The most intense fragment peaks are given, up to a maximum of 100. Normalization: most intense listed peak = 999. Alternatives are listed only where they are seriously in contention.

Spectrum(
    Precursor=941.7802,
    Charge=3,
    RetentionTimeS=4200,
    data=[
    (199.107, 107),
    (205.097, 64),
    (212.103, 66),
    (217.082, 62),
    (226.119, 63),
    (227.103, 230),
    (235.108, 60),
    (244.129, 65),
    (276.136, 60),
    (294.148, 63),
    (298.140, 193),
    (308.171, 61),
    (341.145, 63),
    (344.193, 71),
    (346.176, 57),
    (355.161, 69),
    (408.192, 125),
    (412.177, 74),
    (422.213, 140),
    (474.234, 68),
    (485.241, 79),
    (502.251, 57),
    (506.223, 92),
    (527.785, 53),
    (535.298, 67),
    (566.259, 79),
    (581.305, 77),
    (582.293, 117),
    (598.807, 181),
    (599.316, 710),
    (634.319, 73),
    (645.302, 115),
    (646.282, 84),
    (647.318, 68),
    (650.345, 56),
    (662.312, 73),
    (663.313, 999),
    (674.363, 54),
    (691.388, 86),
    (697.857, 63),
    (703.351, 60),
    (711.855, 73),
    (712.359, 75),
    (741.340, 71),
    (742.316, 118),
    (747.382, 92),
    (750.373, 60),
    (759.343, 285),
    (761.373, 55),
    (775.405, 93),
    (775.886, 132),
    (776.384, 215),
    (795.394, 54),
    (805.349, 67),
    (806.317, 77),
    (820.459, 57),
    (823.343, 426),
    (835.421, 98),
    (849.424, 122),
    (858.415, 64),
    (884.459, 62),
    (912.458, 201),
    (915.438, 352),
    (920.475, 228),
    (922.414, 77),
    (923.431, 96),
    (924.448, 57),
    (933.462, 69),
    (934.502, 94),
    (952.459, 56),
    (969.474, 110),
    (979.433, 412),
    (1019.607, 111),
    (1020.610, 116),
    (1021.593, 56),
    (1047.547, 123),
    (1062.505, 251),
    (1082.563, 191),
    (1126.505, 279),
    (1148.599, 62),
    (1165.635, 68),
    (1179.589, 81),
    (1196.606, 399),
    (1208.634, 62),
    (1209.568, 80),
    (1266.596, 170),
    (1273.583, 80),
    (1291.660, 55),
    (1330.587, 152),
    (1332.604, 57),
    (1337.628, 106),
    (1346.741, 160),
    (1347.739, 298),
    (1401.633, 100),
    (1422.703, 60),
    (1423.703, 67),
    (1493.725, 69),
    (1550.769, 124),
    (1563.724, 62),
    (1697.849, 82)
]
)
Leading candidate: FDKDGVLHGINPEAGFFGVC(cam)PGTNM(ox)K
Confidence in the match: 99%
Mods: carbamidomethylation on C20 and oxidation on M25; Molecular formula: C125H187N33O38S2; Mass error: +1.1 ppm; Explained intensity: 75%; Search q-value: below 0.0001; From protein: phosphoenolpyruvate carboxykinase (GTP) (DPMN_174514, A0A9D4E6I1); Taxon: Dreissena polymorpha; Stretches of unproven order: F1-D4, G5-V6, P12-E13, G22-T23, M25-K26
Ion assignments: 663.313 [y6] | 599.316 [y6-CH4SO] | 823.343 [y7] | 979.433 [y9] | 1196.606 [b11] | 915.438 [y9-CH4SO] | 759.343 [y7-CH4SO] | 1126.505 [y10] | 1062.505 [y10-CH4SO] | 227.103 [internal-PE] | 776.384 [b15 2+ isotope] | 912.458 [b8] | 298.140 [internal-PEA] | 1082.563 [b10] | 598.807 [b11 2+] | 1266.596 [y12-CH4SO] | 1330.587 [y12] | 422.213 [internal-HGIN] | 775.886 [b15 2+] | 408.192 [y3] | 1550.769 [b15] | 849.424 [b16 2+] | 645.302 [y6-H2O] | 969.474 [b9] | 199.107 [internal-PE-CO] | 1337.628 [y13-CH4SO] | 1401.633 [y13] | 775.405 [b7] | 747.382 [b14 2+] | 506.223 [b4] | 646.282 [y6-NH3] | 1697.849 [b16] | 1179.589 [b11-NH3] | 1209.568 [y11-CH4SO] | 1273.583 [y11] | 566.259 [y5] | 485.241 [b9 2+] | 806.317 [y7-NH3] | 922.414 [y8] | 712.359 [b13 2+ isotope] | 412.177 [y7 2+] | 662.312 [b6] | 634.319 [a6] | 711.855 [b13 2+] | 344.193 [y3-CH4SO] | 1493.725 [b14] | 355.161 [internal-PEAG] | 805.349 [y15-H2O 2+] | 1423.703 [b13 isotope] | 212.103 [internal-NP] | 244.129 [internal-DK] | 205.097 [internal-GF] | 858.415 [y8-CH4SO] | 294.148 [y2] | 341.145 [internal-NPE] | 1563.724 [y15-CH4SO] | 884.459 [a8] | 308.171 [internal-LHG] | 703.351 [b13-NH3 2+] | 1422.703 [b13] | 276.136 [y2-H2O] | 235.108 [a2] | 952.459 [b9-NH3]

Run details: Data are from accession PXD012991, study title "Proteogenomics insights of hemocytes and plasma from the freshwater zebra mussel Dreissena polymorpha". This one is from Dreissena polymorpha. Proteolysis: trypsin. Source instrument: Q Exactive.